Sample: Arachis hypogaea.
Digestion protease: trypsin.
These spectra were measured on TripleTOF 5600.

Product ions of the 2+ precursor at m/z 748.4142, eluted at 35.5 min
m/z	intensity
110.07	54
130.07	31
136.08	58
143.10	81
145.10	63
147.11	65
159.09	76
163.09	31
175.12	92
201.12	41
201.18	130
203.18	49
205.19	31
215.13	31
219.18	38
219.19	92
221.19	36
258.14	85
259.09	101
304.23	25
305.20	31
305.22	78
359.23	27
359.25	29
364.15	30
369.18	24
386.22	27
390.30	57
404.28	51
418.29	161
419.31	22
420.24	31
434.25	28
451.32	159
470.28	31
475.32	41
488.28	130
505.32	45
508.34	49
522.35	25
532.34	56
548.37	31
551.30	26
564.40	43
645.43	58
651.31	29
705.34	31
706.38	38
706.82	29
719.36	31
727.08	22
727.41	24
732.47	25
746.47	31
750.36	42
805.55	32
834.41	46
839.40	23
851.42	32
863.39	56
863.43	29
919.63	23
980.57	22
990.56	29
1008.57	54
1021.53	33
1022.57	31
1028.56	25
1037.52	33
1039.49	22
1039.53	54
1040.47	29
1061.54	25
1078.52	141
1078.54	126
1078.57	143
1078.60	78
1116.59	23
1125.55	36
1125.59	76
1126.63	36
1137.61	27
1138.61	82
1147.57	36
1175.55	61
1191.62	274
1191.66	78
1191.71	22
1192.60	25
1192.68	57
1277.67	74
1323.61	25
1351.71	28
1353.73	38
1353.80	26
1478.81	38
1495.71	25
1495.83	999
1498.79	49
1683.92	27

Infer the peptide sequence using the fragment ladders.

Precursor m/z 748.4142 at 2+ works out to 1494.814 Da neutral mass.

y series read C-terminus first; origin at water plus a proton (19.018):
y1 175.12: +156.10 = R
y3 359.23: +184.11 = a gap that fits A + L/I (order open)
y4 488.28: +129.05 = E
y? 851.42: +363.14 = a gap that this step does not resolve
y? 1021.53: +170.11 = a gap that fits A + V, or G + L/I (order open)
y? 1078.54: +57.01 = G
Interval from the last y ion to the full peptide (MH+): 417.28 = L/I with the terminal +304.21

Stepping through the b ions from the N-terminus, beginning from a proton (1.007):
b1 418.29: +417.28 = L/I with the terminal +304.21
b2 475.32: +57.03 = G
b3 532.34: +57.02 = G
b4 645.43: +113.09 = L/I
b5 746.47: +101.04 = T
b7 1008.57: +262.10 = a gap that fits D + F, or M + M (order open)
b8 1137.61: +129.04 = E
From the last b ion up to MH+ less water: 340.20 = a gap that this step does not resolve

Sequence with mass gaps: (+304.21)-LGGLT(262.10 Da)E(184.11 Da)R. Any L could be I.

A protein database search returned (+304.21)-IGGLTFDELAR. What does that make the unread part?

FD weighs 262.095, for the gap of 262.10.
LA weighs 184.121, for the gap of 184.11.
Calculated mass 1494.835 Da; observed 1494.814 Da.

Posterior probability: 0.99
Peaks accounted for:
- 1495.83: precursor
- 418.29: b1
- 488.28: y4
- 1078.54: y10
- 175.12: y1
- 645.43: b4
- 390.30: a1
- 532.34: b3
- 1008.57: b7
- 834.41: y7-NH3
- 475.32: b2
- 1021.53: y9
- 851.42: y7
- 746.47: b5
- 470.28: y4-H2O
- 990.56: b7-H2O
- 1137.61: b8
- 359.23: y3
- 1061.54: y10-NH3
- 980.57: a7